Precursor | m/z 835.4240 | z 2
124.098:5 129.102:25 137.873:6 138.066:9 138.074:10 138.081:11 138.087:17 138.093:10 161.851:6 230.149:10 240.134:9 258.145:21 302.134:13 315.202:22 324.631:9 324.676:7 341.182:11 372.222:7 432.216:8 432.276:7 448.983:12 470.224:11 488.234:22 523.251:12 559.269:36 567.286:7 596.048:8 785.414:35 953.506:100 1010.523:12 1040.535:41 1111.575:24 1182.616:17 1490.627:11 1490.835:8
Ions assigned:
315.202,y3 +PAK
785.414,y9
953.506,y11 +PA
1040.535,y12 +S
1111.575,y13 +A
1182.616,y14 +A
258.145,b2 +[Carbamidomethyl]-VT
488.234,b4 +TE
559.269,b5 +A
240.134,b2-H2O
341.182,b3-H2O
470.224,b4-H2O
129.102,a1
230.149,a2
302.134,int(TEA)
Peptide matches:
  [Carbamidomethyl]-VTTEAASPAPASGSAPAK [40%]
  anything else [60%]

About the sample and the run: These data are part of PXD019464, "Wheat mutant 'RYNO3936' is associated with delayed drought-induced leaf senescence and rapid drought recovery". The sample analysed here came from Triticum aestivum. Experimental condition: material: leaf. The peptides come from proteins digested with trypsin. Recorded on Orbitrap Fusion.